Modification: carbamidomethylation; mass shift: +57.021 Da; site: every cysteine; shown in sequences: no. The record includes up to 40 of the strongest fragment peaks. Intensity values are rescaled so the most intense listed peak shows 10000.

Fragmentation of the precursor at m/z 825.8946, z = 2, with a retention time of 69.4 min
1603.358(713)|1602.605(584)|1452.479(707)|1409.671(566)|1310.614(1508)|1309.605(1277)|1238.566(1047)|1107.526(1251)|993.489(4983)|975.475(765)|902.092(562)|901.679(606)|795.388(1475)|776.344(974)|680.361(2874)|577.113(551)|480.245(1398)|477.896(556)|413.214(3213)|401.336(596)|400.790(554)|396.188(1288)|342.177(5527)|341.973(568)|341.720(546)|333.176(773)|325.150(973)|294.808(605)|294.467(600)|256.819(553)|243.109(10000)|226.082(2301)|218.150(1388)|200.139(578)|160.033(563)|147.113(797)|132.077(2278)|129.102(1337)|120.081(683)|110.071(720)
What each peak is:
mz,ion
120.081,imm. F
129.102,y1-H2O
147.113,y1
200.139,y2-H2O
218.150,y2
226.082,b2-NH3
243.109,b2
325.150,b3-NH3
333.176,y3
342.177,b3
396.188,b4-NH3
413.214,b4
480.245,y4
680.361,y6
795.388,y7
975.475,y9-H2O
993.489,y9
1107.526,y10
1238.566,y11
1309.605,y12
1310.614,y12+i
Proposed peptide: NQVAMNPTN[+0.9840]SIFDAK (prob. 99%)
Modifications: deamidation on N9
Mass error: +1.7 ppm
Explained intensity: 77%
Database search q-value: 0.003
Order not shown by the fragments: N1-Q2, P7-T8, S10-I11

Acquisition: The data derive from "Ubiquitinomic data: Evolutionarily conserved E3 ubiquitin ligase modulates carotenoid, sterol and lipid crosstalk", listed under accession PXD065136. Species sampled: Phaffia rhodozyma. Experimental condition: strain: CBS 6938; material: cells; time: 12 h culture; extract: K-ε-GG ubiquitin remnant peptide enrichment. Protein digestion was performed with trypsin. Instrument: Q Exactive HF-X (fragmentation by HCD).